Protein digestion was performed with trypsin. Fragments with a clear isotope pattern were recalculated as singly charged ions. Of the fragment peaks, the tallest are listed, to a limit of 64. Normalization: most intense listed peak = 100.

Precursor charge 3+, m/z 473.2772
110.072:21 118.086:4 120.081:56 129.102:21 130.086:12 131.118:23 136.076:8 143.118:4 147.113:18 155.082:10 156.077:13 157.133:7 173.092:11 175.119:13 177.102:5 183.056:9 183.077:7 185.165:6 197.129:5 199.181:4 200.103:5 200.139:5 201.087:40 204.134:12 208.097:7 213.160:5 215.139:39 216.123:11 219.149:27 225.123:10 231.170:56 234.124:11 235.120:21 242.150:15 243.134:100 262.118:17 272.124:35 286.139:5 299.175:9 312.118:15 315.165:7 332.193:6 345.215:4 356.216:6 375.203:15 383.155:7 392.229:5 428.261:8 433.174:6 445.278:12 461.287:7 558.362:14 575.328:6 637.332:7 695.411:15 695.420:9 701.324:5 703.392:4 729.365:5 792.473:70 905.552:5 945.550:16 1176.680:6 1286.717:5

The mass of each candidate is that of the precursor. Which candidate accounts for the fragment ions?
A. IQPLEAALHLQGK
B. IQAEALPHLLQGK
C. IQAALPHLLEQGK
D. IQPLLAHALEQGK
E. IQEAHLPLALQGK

B; IQAEALPHLLQGK. Matched b and y ions per candidate: 7 for A, 10 for B, 5 for C, 5 for D and 6 for E.

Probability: 0.99
Assigned peaks: 147.113 y1, 204.134 y2, 332.193 y3, 445.278 y4, 558.362 y5, 695.420 y6, 792.473 y7, 905.552 y8, 1176.680 y11, 242.150 b2, 129.102 y1-H2O, 130.086 y1-NH3, 315.165 y3-NH3, 1286.717 y12-H2O, 225.123 b2-NH3, 272.124 AEA internal, 461.287 LPHL internal, 110.072 immonium H